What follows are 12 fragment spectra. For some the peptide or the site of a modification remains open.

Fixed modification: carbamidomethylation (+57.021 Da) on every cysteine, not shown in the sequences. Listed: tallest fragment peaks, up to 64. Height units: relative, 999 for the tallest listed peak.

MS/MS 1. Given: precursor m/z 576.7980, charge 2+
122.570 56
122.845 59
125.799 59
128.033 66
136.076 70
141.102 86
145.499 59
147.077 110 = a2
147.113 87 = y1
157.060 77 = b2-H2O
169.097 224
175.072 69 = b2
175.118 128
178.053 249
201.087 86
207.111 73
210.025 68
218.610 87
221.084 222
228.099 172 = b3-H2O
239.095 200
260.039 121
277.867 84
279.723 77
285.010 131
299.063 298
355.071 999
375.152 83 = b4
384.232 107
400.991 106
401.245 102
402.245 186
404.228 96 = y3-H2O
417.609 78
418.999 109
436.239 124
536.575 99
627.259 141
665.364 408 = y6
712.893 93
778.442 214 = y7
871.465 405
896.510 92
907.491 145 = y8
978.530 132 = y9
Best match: SSAELGSVQFK - confident
Mass error: -0.7 ppm | Matched intensity: 24% | Protein: Protein nessun dorma (nesd, Q9VIP0) | Location: 482-492 | Observed mass: 1151.581 Da

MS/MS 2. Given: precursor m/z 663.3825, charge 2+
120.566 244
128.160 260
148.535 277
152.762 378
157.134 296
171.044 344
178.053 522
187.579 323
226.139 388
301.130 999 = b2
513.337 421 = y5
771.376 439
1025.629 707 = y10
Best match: HYSVQVVPVGLK - tentative
Observed mass: 1324.750 Da

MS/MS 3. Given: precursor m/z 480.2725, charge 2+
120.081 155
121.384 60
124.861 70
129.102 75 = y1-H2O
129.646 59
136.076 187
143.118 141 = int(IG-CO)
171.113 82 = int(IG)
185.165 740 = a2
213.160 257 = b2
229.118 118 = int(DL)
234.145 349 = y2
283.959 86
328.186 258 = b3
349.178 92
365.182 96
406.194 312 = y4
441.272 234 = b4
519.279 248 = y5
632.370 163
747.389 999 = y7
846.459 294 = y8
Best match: LVDLIGDSK - confident
Mass error: -3.2 ppm | Matched intensity: 81% | Observed mass: 958.530 Da

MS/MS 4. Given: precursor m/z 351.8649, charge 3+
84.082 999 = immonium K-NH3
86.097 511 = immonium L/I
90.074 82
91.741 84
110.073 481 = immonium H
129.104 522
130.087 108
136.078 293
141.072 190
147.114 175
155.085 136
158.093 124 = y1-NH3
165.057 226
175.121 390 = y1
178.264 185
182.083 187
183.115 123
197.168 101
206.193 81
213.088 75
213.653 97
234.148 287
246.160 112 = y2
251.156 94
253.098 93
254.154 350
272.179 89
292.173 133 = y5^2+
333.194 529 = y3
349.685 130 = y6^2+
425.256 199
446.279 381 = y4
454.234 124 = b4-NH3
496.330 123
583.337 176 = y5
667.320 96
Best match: KINDHLSAR - confident
Mass error: +0.2 ppm | Matched intensity: 51% | Protein: Chloride intracellular channel Clic (Clic, Q9VY78) | Location: 153-161 | Observed mass: 1052.573 Da

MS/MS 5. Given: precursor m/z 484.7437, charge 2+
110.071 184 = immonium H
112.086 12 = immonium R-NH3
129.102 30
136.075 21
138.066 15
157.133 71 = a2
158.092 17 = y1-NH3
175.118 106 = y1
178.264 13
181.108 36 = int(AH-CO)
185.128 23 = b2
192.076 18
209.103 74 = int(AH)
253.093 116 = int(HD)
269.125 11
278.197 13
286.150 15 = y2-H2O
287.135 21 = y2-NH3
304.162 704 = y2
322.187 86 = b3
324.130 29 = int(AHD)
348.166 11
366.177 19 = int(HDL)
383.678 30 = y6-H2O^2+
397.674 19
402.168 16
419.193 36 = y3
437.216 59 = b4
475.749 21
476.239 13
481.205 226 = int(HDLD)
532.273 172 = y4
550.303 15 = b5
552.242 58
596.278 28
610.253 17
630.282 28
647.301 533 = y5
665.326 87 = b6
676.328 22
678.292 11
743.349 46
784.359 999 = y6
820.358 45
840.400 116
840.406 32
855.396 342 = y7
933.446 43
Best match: LAHDLDER - confident
Mass error: +0.6 ppm | Matched intensity: 86% | Protein: RNA-binding protein spenito (nito, Q7KMJ6) | Location: 133-140 | Observed mass: 967.473 Da

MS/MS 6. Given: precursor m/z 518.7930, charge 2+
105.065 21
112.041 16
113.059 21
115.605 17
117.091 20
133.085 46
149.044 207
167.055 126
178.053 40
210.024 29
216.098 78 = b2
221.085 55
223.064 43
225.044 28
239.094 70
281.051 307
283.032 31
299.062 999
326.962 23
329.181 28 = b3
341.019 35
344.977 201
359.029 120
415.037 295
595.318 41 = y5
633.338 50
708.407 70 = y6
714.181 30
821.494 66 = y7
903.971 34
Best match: SQLLGYISR - fairly confident
Mass error: +0.1 ppm | Matched intensity: 9% | Protein: DNA replication licensing factor Mcm7 (Mcm7, Q9XYU0) | Location: 388-396 | Observed mass: 1035.571 Da

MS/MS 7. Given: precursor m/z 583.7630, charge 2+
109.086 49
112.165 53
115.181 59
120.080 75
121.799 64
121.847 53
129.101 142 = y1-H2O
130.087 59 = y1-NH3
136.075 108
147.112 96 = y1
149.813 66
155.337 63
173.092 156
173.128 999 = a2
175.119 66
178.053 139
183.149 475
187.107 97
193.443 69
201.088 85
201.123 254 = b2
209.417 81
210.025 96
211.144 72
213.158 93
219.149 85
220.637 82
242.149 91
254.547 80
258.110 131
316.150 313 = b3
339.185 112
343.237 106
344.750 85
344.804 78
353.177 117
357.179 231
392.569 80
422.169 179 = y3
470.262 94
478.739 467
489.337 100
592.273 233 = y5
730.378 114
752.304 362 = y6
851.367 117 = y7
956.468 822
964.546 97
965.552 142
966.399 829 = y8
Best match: TVDVCGICDK - confident
Mass error: +0.6 ppm | Matched intensity: 41% | Protein: Protein mushroom body miniature (mbm, Q9VPM5) | Location: 350-359 | Observed mass: 1165.511 Da

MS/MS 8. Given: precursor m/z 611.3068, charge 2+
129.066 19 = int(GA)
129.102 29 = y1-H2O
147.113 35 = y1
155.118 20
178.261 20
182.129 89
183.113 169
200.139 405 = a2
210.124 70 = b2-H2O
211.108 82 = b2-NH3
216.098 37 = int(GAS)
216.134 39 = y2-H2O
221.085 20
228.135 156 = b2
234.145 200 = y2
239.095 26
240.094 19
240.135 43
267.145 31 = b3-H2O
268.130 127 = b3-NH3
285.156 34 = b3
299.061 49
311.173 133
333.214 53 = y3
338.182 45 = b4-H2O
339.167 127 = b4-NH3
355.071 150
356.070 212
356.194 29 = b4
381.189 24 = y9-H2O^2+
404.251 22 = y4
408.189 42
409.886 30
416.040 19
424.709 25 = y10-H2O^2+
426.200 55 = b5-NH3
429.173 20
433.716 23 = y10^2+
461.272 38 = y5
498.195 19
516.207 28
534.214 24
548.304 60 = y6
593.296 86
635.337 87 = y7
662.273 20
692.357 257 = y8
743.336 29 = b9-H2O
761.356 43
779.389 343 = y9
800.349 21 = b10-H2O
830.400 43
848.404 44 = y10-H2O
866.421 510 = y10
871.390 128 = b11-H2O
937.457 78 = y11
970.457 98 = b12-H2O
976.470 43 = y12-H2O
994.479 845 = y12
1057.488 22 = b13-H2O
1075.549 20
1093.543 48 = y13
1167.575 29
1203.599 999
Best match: QVGASSGSSGAVSK - confident
Mass error: -0.5 ppm | Matched intensity: 65% | Protein: Heat shock protein 23 (Hsp23, P02516) | Location: 52-65 | Observed mass: 1220.599 Da

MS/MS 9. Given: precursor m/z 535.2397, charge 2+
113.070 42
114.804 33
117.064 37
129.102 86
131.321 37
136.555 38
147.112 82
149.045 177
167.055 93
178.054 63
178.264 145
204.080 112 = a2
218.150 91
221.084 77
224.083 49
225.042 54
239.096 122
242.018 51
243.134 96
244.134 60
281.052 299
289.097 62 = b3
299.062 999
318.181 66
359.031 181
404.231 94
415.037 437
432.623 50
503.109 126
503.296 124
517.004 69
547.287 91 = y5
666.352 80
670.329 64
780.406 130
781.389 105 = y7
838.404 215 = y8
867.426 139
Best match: CAGYAAETAR - fairly confident
Mass error: -0.9 ppm | Matched intensity: 12% | Protein: Rac GTPase-activating protein 1 (tum, Q9N9Z9) | Location: 42-51 | Observed mass: 1068.465 Da

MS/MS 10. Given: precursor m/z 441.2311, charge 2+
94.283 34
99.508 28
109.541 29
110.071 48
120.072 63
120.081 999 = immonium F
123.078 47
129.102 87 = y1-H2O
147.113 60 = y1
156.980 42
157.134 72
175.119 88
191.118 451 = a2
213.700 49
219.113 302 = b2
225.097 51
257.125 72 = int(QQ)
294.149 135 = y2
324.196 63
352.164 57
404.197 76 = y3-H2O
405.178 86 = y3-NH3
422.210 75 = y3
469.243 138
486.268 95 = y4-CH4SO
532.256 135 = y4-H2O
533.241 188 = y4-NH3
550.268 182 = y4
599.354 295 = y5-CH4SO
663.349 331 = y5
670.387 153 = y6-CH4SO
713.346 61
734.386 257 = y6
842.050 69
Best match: FAIQQM(ox)K - confident
Mass error: -0.0 ppm | Matched intensity: 81% | Protein: Proline dehydrogenase 1, mitochondrial (slgA, Q04499) | Location: 580-586 | Observed mass: 880.448 Da

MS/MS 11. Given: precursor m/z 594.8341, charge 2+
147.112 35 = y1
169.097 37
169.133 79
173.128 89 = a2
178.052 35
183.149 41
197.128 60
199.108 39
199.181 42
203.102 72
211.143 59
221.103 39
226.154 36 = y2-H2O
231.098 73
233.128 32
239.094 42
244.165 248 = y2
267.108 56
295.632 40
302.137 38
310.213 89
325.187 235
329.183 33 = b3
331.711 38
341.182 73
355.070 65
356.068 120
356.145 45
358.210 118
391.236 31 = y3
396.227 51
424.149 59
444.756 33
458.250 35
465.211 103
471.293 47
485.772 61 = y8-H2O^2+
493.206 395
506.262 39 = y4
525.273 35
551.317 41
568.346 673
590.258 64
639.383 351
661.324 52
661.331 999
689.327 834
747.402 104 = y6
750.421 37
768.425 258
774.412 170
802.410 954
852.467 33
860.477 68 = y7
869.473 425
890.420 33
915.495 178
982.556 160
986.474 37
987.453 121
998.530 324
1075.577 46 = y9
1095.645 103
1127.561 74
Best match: LSQIIQDFPK - fairly confident
Mass error: -1.2 ppm | Matched intensity: 9% | Observed mass: 1187.654 Da

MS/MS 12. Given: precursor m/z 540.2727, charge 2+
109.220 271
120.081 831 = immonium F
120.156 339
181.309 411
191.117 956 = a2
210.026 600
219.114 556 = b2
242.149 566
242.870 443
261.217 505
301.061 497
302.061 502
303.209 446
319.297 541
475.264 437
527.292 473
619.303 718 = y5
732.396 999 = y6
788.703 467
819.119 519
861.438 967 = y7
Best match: FAELEDISR - fairly confident
Mass error: +1.3 ppm | Matched intensity: 42% | Protein: GH16847p (Tbc1d8-9, Q9VP46) | Location: 193-201 | Observed mass: 1078.531 Da

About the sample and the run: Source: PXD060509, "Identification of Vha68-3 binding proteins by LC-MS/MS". This sample is of Drosophila melanogaster origin. The study identifies proteins that bind Vha68-3 in Drosophila S2 cells. HA-tagged Vha68-3 was expressed and immunoprecipitated with anti-HA beads, and bound proteins were identified by label-free LC-MS/MS and compared with a control immunoprecipitation. HA-tag immunoprecipitation from transfected S2 cells; SDS-PAGE, in-gel trypsin digestion, StageTip desalting; Easy-nLC 1200 C18 nanoLC, Orbitrap Fusion Lumos DDA with HCD; label-free quantification. Proteolysis: trypsin. Run on Orbitrap Fusion Lumos. Where isotope peaks gave a fragment's charge, it was converted to its singly charged m/z.